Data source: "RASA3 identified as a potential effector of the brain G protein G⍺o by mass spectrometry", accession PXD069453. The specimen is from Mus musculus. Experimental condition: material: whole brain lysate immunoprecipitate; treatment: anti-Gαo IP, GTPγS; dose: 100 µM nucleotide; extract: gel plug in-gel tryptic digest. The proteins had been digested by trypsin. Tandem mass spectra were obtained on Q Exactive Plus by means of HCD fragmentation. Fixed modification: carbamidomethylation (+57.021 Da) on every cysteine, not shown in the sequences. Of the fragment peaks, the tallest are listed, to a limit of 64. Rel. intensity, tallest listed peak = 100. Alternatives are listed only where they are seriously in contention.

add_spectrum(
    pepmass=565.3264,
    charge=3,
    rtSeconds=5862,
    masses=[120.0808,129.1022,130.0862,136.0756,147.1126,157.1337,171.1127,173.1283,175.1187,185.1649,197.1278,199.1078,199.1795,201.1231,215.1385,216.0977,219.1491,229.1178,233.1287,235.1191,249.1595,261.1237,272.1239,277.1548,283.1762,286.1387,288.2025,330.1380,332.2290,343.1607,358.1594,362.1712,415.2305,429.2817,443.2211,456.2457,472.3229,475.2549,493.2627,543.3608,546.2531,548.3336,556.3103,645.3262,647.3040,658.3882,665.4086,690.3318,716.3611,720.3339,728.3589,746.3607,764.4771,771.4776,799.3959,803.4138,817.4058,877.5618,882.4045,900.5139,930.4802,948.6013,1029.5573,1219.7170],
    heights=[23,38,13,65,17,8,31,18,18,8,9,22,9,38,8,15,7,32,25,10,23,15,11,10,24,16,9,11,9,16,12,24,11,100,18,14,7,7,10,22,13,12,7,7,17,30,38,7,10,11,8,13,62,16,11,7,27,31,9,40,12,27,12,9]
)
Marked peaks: y1-H2O at 129.1022, y1-NH3 at 130.0862, Y immonium at 136.0756, y1 at 147.1126, a2 at 171.1127, b2 at 199.1078, internal-PY-CO at 233.1287, internal-HP at 235.1191, internal-YL-CO at 249.1595, internal-PY at 261.1237, internal-GDV at 272.1239, internal-YL at 277.1548, internal-PGK at 283.1762, internal-LGD at 286.1387, y3 at 332.2290, internal-GDVA at 343.1607, b3 at 362.1712, y4 at 429.2817, b4 at 475.2549, internal-PYLGD at 546.2531, internal-PYLGDV at 645.3262, b6 at 647.3040, y13-NH3 2+ at 658.3882, y6 at 665.4086, b7-H2O at 728.3589, y7 at 764.4771, b8-H2O at 799.3959, b8 at 817.4058, y8 at 877.5618, y9 at 948.6013, b10 at 1029.5573, y12 at 1219.7170
Best match: TPYLGDVAIVVHPGKK
Probability correct: 99%
Mods: none
Calculated monoisotopic mass: 1692.9563 Da
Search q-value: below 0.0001
Organism: Mus musculus
Measured neutral mass: 1692.957 Da